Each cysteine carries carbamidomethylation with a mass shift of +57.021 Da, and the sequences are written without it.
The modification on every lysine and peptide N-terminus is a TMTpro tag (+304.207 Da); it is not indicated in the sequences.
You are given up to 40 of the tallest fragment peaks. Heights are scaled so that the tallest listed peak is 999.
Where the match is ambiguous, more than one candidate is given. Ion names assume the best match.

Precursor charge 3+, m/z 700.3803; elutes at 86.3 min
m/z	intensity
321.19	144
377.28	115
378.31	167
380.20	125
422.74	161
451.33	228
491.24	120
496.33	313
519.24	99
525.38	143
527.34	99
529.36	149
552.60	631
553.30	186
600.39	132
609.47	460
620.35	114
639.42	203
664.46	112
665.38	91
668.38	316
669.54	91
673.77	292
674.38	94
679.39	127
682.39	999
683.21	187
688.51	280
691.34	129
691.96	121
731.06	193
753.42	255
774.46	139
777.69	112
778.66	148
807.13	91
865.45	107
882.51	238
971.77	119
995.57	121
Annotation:
451.33  y1 +K
639.42  y3 +ST
753.42  y4 +N
377.28  y4(2+)
882.51  y5 +E
995.57  y6 +I
491.24  b2 +AD
620.35  b3 +E
422.74  b5(2+) +SH
496.33  b6(2+) +F
609.47  b8(2+) +LI
673.77  b9(2+) +E
731.06  b10(2+) +N
774.46  b11(2+) +S
865.45  y5-NH3
600.39  b8-H2O(2+)
679.39  a4
552.60  b7(2+) or y2
Ranked matches:
1. ADESHFLIENSTK [confident, 99%]
Mods: only the fixed ones | Formula: C80[13C]14H149N19[15N]4O30 | Theoretical neutral mass: 2098.1192 Da | Intensity explained: 50% | Bonds covered: 10 of 12 | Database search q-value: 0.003 | Source protein: DNA topoisomerase 2-binding protein 1 (TOPBP1, Q92547) | Residues: 731-743 | Taxon: Homo sapiens

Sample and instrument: Biological source: Homo sapiens. Experimental condition: strain: HEK293; material: streptavidin pulldown of cell lysate; extract: biotinylated proteins (BASU proximity labelling, streptavidin enrichment); mixed conditions: ZIKV sfRNA-BoxB or control RNA motif, Zika virus or mock infection. The digesting enzyme was trypsin. For these measurements the instrument was Q Exactive HF and fragmentation was done by CID. MS2 resolution: low (0.5 m/z tolerance).